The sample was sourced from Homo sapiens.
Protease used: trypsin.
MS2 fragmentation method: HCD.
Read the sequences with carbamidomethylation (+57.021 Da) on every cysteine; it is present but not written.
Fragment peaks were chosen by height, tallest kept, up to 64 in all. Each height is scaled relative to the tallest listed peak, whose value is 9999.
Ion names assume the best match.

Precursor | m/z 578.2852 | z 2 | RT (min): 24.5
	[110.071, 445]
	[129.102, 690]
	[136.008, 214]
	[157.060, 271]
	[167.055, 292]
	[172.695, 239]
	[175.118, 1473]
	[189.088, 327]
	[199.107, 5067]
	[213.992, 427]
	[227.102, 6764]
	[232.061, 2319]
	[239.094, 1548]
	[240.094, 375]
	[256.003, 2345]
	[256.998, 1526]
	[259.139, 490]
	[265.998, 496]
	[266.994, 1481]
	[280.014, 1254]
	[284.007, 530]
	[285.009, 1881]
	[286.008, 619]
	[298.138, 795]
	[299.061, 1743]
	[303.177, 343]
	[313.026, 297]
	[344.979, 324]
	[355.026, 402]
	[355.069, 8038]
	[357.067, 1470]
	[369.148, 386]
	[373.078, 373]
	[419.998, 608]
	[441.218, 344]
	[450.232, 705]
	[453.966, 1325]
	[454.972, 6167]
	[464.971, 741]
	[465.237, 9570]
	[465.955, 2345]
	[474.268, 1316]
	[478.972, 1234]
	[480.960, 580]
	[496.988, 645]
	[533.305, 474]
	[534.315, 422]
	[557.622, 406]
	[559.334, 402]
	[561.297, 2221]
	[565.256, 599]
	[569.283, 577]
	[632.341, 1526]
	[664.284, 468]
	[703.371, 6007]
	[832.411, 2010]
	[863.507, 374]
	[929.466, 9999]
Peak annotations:
y(1) 175.118
y(4) 474.268
y(5) 561.297
y(6) 632.341
y(7) 703.371
y(8) 832.411
y(9) 929.466
y(9)^2 465.237
b(2) 227.102
y(2)-17 259.139
b(7)-18 664.284
a(2) 199.107
parent-18^2 569.283
internal PEA 298.138
Assignment: PEPEAASPTTR (99%)
Modified residues: none
Chemical formula: C48H78N14O19
Calculated monoisotopic mass: 1154.5568 Da
Mass error: -0.8 ppm
Explained intensity: 50%
Cleavages seen: 7 of 10
Protein: Zinc finger C3HC-type protein 1 (ZC3HC1, Q86WB0)
Residues: 364-374
Taxon: Homo sapiens
Order not shown by the fragments: P1-E2, P8-T10